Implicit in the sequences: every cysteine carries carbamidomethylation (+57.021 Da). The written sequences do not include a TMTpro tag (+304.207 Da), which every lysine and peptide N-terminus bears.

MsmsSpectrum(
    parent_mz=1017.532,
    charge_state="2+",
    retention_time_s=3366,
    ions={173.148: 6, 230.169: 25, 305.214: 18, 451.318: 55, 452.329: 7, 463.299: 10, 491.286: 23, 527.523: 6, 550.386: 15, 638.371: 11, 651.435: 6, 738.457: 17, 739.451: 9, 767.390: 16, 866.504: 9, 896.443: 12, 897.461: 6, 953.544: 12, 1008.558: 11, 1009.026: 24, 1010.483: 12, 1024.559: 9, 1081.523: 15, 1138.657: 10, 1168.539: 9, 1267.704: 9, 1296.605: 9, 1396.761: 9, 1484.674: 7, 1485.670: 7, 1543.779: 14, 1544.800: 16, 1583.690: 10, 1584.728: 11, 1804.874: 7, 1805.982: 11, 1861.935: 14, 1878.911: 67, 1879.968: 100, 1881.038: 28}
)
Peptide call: WFEENASQSTVK
Match confidence: confident, 99%
Other possibilities: none
Molecular formula: C79[13C]14H142N18[15N]4O28 | Calculated mass: 2033.0715 Da | Residues the ladder does not order: none
Peaks accounted for: [(451.318, "y(1)"), (550.386, "y(2)"), (651.435, "y(3)"), (738.457, "y(4)"), (866.504, "y(5)"), (953.544, "y(6)"), (1138.657, "y(8)"), (1267.704, "y(9)"), (1543.779, "y(11)"), (491.286, "b(1)"), (638.371, "b(2)"), (767.390, "b(3)"), (896.443, "b(4)"), (1010.483, "b(5)"), (1081.523, "b(6)"), (1168.539, "b(7)"), (1296.605, "b(8)"), (1484.674, "b(10)"), (463.299, "a(1)"), (1008.558, "prec-H2O++"), (1009.026, "prec-NH3++"), (305.214, "whole tag"), (1485.670, "b(10) 13C")]

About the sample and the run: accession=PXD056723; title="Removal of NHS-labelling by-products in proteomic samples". Species in the dataset: Homo sapiens and Bos taurus. enzyme=trypsin. Acquisition: HCD on Orbitrap Ascend.